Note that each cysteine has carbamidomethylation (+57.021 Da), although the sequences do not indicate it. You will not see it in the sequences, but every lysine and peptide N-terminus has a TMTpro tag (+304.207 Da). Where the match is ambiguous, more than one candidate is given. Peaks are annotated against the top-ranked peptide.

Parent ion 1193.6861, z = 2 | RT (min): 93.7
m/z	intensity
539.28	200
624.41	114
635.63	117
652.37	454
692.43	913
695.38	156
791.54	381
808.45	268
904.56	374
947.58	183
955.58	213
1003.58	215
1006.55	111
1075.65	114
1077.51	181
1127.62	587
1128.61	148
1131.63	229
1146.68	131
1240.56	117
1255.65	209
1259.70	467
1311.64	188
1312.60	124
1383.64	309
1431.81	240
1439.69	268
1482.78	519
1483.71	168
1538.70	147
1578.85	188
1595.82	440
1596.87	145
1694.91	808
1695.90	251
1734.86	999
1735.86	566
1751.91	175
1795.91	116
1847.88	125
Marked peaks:
692.43 → y4
695.38 → b4
791.54 → y5
808.45 → b5
904.56 → y6
955.58 → b6
1003.58 → y7
1006.55 → y18(2+)
1127.62 → b8
1128.61 → b8 iso1
1131.63 → y9
1255.65 → b10
1259.70 → y11
1383.64 → b12
1431.81 → y13
1482.78 → b13
1483.71 → b13 iso1
1578.85 → y14
1595.82 → b14
1596.87 → b14 iso1
1694.91 → b15
1695.90 → b15 iso1
1751.91 → b16
Peptide candidates:
1) ATAFLFGDGAGAVIVGPSK, probability 0.99
Mods: only the fixed ones
Formula: C98[13C]14H178N22[15N]4O30
Precursor error: +1.0 ppm
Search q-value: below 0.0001

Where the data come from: Sample origin: Streptomyces formicae. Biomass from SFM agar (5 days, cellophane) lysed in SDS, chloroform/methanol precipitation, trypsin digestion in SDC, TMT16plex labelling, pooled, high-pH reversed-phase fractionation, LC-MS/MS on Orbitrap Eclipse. Digestion of the proteins employed trypsin. Mass spectrometer Orbitrap Eclipse, fragmentation CID. Low-resolution MS/MS; allow 0.5 m/z on fragment masses.